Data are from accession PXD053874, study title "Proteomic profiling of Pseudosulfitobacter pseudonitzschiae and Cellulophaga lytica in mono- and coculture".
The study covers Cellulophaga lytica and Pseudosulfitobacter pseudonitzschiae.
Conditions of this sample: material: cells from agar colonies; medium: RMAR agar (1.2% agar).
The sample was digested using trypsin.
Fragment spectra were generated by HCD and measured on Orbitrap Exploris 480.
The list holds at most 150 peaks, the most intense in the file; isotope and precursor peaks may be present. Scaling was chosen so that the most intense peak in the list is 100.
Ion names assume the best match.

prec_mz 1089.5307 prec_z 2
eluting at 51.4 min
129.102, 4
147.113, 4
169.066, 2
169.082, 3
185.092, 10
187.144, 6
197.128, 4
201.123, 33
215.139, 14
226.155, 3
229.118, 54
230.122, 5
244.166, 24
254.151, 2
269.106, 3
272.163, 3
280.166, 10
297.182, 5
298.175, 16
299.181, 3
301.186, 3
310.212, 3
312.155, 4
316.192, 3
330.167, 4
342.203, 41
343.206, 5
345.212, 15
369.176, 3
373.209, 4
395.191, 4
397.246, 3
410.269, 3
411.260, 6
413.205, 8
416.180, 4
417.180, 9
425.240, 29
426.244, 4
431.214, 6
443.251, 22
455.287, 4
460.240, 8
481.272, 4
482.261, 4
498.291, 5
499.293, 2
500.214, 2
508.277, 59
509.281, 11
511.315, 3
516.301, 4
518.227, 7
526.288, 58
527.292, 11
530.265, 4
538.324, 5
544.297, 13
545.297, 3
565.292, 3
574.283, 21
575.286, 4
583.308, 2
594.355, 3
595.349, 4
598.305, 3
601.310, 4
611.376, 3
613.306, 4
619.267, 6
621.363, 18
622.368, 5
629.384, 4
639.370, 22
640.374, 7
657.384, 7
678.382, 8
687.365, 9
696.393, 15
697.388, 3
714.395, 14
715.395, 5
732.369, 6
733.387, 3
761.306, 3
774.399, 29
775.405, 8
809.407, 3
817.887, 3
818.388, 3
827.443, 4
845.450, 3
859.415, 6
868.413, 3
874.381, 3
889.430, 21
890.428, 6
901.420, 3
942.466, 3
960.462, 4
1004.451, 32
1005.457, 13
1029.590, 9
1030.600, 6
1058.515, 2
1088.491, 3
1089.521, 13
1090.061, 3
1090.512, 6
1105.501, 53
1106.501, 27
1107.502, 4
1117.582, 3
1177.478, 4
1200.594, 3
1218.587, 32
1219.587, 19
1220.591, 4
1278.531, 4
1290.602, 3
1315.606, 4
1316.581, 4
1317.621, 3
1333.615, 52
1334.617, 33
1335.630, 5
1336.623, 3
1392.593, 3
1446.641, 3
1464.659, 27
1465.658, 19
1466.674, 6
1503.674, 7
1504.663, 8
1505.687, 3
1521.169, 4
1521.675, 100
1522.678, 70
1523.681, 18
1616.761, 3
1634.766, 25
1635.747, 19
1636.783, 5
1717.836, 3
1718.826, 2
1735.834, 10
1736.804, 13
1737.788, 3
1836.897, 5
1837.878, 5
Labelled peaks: 129.102 y(1)-H2O, 147.113 y(1), 187.144 int LT-CO, 197.128 int LT-H2O, 201.123 a(2), 215.139 int LT, 226.155 y(2)-H2O, 229.118 b(2), 230.122 b(2) 13C, 244.166 y(2), 254.151 int TLG-H2O, 272.163 int TLG, 312.155 int DLT-H2O, 330.167 int DLT, 342.203 b(3), 343.206 b(3) 13C, 345.212 y(3), 373.209 int TTLG, 417.180 int LGMD, 425.240 b(4)-H2O, 426.244 b(4)-H2O 13C, 443.251 b(4), 460.240 y(4), 516.301 a(5), 526.288 b(5)-H2O, 527.292 b(5)-H2O 13C, 544.297 b(5), 545.297 b(5) 13C, 574.283 y(5), 575.286 y(5) 13C, 629.384 a(6), 639.370 b(6)-H2O, 640.374 b(6)-H2O 13C, 657.384 b(6), 687.365 y(6), 696.393 b(7)-H2O, 714.395 b(7), 715.395 b(7) 13C, 774.399 y(7), 775.405 y(7) 13C, 817.887 y(15)^2+, 818.388 y(15)^2+ 13C, 827.443 b(8)-H2O, 845.450 b(8), 859.415 y(16)-H2O^2+, 868.413 y(16)^2+, 889.430 y(8), 890.428 y(8) 13C, 942.466 b(9)-H2O, 960.462 b(9), 1004.451 y(9), 1005.457 y(9) 13C, 1089.521 precursor^2+, 1105.501 y(10), 1106.501 y(10) 13C, 1107.502 y(10) 13C2, 1200.594 y(11)-H2O, 1218.587 y(11), 1219.587 y(11) 13C, 1220.591 y(11) 13C2, 1315.606 y(12)-H2O, 1316.581 y(12)-NH3, 1333.615 y(12), 1334.617 y(12) 13C, 1335.630 y(12) 13C2, 1336.623 y(12) 13C3, 1446.641 y(13)-H2O, 1464.659 y(13), 1465.658 y(13) 13C, 1466.674 y(13) 13C2, 1503.674 y(14)-H2O, 1504.663 y(14)-NH3, 1521.675 y(14), 1522.678 y(14) 13C, 1523.681 y(14) 13C2, 1616.761 y(15)-H2O, 1634.766 y(15), 1735.834 y(16)
Suggested sequence: DILTTLGMDLTDDSLNDTPK
Posterior probability: 0.99
Modifications: none | Molecular formula: C91H152N22O37S | Calculated mass: 2177.0409 Da | Mass error: +2.7 ppm | Cleavages seen: 18 of 19 | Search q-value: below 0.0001 | Source protein: GTP cyclohydrolase 1 (folE, F0RGD1) | Location: 49-68 | Protein's organism: Cellulophaga lytica | Order not shown by the fragments: D1-I2